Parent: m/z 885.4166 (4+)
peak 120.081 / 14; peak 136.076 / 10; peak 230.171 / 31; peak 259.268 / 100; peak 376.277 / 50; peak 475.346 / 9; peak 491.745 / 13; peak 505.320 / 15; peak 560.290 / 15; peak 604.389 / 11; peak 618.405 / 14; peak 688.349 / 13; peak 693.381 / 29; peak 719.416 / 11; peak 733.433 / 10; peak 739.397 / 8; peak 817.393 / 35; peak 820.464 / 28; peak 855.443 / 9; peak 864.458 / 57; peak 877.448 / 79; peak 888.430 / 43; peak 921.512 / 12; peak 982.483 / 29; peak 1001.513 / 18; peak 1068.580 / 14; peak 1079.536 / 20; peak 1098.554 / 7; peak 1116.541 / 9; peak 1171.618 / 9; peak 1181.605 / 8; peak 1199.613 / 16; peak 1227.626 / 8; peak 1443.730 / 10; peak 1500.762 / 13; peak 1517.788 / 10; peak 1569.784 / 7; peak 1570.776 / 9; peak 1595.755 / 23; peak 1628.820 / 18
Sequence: [TMT6plex]-AGSDQEAIDM[Oxidation]ANDTEYGLSSAVFTSDLEK[TMT6plex], probability 90%
Elemental formula: C144[13C]8H238N34[15N]2O58S; Monoisotopic mass: 3537.6710 Da; Intensity explained: 46%; Cleavages seen: 13 of 28; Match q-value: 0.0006; Organism: Bacillus subtilis; Precursor neutral mass: 3537.637 Da; Residues whose order the peaks leave open: A1-D4, M10-V22
Fragment ions:
peak 120.081 / 14 = imm F; peak 136.076 / 10 = imm Y; peak 230.171 / 31 = whole tag; peak 259.268 / 100 = unknown; peak 376.277 / 50 = y1; peak 475.346 / 9 = unknown; peak 491.745 / 13 = unknown; peak 505.320 / 15 = y2; peak 560.290 / 15 = b4; peak 604.389 / 11 = unknown; peak 618.405 / 14 = y3; peak 688.349 / 13 = b5; peak 693.381 / 29 = unknown; peak 719.416 / 11 = unknown; peak 733.433 / 10 = y4; peak 739.397 / 8 = unknown; peak 817.393 / 35 = b6; peak 820.464 / 28 = y5; peak 855.443 / 9 = unknown; peak 864.458 / 57 = y14-H2O^2; peak 877.448 / 79 = unknown; peak 888.430 / 43 = b7; peak 921.512 / 12 = y6; peak 982.483 / 29 = unknown; peak 1001.513 / 18 = b8; peak 1068.580 / 14 = y7; peak 1079.536 / 20 = unknown; peak 1098.554 / 7 = unknown; peak 1116.541 / 9 = b9; peak 1171.618 / 9 = unknown; peak 1181.605 / 8 = unknown; peak 1199.613 / 16 = unknown; peak 1227.626 / 8 = unknown; peak 1443.730 / 10 = unknown; peak 1500.762 / 13 = unknown; peak 1517.788 / 10 = unknown; peak 1569.784 / 7 = unknown; peak 1570.776 / 9 = unknown; peak 1595.755 / 23 = unknown; peak 1628.820 / 18 = unknown

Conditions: The sample analysed here came from Bacillus subtilis PY79. Conditions of this sample: strain: PY79; material: mature spores; extract: high pH reversed-phase peptide fraction; fraction: 1. Proteins were subjected to digestion with trypsin. The spectra were recorded on Orbitrap Fusion.